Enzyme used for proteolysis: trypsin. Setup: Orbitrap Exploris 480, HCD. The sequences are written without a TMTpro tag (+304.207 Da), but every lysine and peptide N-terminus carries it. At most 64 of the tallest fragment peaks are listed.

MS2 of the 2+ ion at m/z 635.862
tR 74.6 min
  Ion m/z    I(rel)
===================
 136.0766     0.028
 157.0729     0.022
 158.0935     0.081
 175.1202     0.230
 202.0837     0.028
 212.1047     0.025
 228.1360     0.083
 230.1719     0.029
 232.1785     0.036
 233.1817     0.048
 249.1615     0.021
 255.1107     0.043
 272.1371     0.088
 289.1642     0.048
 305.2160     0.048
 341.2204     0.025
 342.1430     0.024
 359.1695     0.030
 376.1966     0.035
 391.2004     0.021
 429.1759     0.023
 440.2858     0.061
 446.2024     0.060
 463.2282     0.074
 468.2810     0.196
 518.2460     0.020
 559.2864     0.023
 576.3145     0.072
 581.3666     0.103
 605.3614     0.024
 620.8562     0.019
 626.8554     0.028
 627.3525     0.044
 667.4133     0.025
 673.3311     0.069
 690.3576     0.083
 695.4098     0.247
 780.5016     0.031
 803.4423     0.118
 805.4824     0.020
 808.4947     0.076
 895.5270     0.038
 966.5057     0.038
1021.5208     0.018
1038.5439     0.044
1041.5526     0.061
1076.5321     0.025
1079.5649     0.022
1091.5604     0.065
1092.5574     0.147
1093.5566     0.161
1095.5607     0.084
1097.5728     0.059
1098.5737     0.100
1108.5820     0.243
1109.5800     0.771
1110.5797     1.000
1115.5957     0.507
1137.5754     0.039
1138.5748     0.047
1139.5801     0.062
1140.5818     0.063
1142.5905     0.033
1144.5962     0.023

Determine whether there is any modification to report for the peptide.
The answer is no.

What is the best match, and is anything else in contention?
YINLSSNR (99%)

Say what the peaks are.
| m/z | ion |
|---|---|
| 695.4098 | b_3 |
| 175.1202 | y_1 |
| 468.2810 | b_1 |
| 803.4423 | y_7 |
| 581.3666 | b_2 |
| 272.1371 | y_2-NH3 |
| 690.3576 | y_6 |
| 158.0935 | y_1-NH3 |
| 808.4947 | b_4 |
| 463.2282 | y_4 |
| 576.3145 | y_5 |
| 673.3311 | y_6-NH3 |
| 440.2858 | a_1 |
| 446.2024 | y_4-NH3 |
| 305.2160 | whole tag |
| 289.1642 | y_2 |
| 627.3525 | prec-NH3 2+ |
| 895.5270 | b_5 |
| 376.1966 | y_3 |
| 780.5016 | a_4 |
| 359.1695 | y_3-NH3 |
| 136.0766 | imm Y |
| 626.8554 | prec-H2O 2+ |
| 341.2204 | int. INL |
| 667.4133 | a_3 |
| 559.2864 | y_5-NH3 |

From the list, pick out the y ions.
y1, y2, y3, y4, y5, y6 and y7.

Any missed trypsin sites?
No.

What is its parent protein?
NT-3 growth factor receptor (Ntrk3, Q6VNS1), residues 131 to 138.